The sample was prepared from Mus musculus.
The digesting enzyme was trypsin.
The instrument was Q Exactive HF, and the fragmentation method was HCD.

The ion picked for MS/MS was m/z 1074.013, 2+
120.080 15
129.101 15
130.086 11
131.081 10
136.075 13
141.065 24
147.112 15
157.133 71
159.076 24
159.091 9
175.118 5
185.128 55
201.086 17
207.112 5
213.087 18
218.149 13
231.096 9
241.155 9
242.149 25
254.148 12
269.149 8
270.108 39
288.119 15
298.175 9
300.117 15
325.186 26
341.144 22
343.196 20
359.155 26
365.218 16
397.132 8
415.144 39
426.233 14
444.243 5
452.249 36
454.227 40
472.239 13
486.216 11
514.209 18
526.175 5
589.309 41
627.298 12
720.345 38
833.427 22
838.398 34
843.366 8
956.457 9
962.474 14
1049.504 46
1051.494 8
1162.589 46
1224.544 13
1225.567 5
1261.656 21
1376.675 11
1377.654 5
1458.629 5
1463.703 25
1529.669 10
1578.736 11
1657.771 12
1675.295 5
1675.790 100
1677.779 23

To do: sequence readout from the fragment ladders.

A precursor at m/z 1074.013 with charge 2+ means a neutral mass of 2146.011 Da.

y ions read from the C-terminal end; the starting point is water plus a proton (19.018):
y1 147.112: +128.094 = K
y2 218.149: +71.037 = A
y3 365.218: +147.069 = F
y4 452.249: +87.031 = S
y5 589.309: +137.060 = H
y6 720.345: +131.036 = M
y7 833.427: +113.082 = L/I
y8 962.474: +129.047 = E
y9 1049.504: +87.030 = S
y10 1162.589: +113.085 = L/I
y11 1261.656: +99.067 = V
y12 1376.675: +115.019 = D
y13 1463.703: +87.028 = S
y14 1578.736: +115.033 = D
y15 1675.790: +97.054 = P
From: last y ion; to: whole peptide (MH+); difference: 471.23 = an unread stretch

The b series is read from the N-terminus and starts from a proton (1.007):
b2 185.128: +184.121 = a gap that may be A + L/I (this step gives no order)
b3 242.149: +57.021 = G
b4 343.196: +101.047 = T
b5 472.239: +129.043 = E

So far the sequence reads <gap 184.121>GTEPDSDVLSELMHSFAK, with masses in place of the unread parts. L stands for leucine or isoleucine, which have the same mass.

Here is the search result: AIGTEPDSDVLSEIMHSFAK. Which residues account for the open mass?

184.121: AI, 184.121 by calculation
The peptide's calculated mass is 2146.025 Da.

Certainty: 0.99
Identified fragments:
| m/z | ion |
|---|---|
| 120.080 | imm. F |
| 129.101 | y1-H2O |
| 130.086 | y1-NH3 |
| 131.081 | int GT-CO |
| 141.065 | int GT-H2O |
| 147.112 | y1 |
| 157.133 | a2 |
| 159.076 | int GT |
| 185.128 | b2 |
| 213.087 | int PD |
| 218.149 | y2 |
| 231.096 | int TE |
| 242.149 | b3 |
| 270.108 | int GTE-H2O |
| 288.119 | int GTE |
| 300.117 | int PDS |
| 325.186 | b4-H2O |
| 343.196 | b4 |
| 365.218 | y3 |
| 415.144 | int PDSD |
| 444.243 | a5 |
| 452.249 | y4 |
| 454.227 | b5-H2O |
| 472.239 | b5 |
| 514.209 | int PDSDV |
| 589.309 | y5 |
| 627.298 | int PDSDVL |
| 720.345 | y6 |
| 833.427 | y7 |
| 838.398 | y15(2+) |
| 962.474 | y8 |
| 1049.504 | y9 |
| 1162.589 | y10 |
| 1261.656 | y11 |
| 1376.675 | y12 |
| 1463.703 | y13 |
| 1578.736 | y14 |
| 1657.771 | y15-H2O |
| 1675.790 | y15 |
| 1677.779 | b16-H2O |